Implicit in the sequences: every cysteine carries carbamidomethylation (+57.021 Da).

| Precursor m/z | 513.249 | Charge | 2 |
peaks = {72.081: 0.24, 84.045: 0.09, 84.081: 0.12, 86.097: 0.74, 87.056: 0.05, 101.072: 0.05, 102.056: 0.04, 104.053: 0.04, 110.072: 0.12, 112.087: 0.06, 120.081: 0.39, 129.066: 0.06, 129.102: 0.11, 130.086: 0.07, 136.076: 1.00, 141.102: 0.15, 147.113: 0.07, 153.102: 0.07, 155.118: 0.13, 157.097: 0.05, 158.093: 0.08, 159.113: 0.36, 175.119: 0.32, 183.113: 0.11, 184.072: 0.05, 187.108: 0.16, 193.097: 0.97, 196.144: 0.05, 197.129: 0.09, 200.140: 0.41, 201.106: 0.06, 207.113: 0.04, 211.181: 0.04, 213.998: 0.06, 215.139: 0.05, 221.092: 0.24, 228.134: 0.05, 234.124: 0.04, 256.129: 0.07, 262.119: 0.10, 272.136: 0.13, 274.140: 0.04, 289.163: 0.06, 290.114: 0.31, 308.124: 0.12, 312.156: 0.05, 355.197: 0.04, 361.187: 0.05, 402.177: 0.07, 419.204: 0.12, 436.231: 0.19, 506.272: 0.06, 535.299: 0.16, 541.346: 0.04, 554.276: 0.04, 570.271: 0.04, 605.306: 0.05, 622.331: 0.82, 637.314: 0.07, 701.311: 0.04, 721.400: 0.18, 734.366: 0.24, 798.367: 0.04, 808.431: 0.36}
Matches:
- NIPMTM(ox)FR (55%)
- NIPM(ox)TMFR (40%)
What each peak is (first sequence): 86.097 imm. L/I | 87.056 a1+ | 104.053 imm. M | 112.087 imm. R-NH3 | 120.081 imm. F | 158.093 y1-NH3+ | 175.119 y1+ | 200.140 a2+ | 228.134 b2+ | 506.272 y4-CH4SO+ | 570.271 y4+ | 637.314 y5-CH4SO+ | 701.311 y5+ | 734.366 y6-CH4SO+ | 798.367 y6+

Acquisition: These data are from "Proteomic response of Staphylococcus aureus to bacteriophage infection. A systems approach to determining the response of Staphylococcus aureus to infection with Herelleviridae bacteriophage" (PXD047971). organism=Staphylococcus aureus. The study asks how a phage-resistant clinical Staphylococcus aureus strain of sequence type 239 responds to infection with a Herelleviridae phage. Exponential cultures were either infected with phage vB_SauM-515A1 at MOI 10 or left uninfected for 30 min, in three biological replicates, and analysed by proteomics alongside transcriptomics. Conditions of this sample: strain: SA191REV (sequence type 239); material: cells; medium: LB. The digesting enzyme was trypsin. Recorded on Q Exactive HF.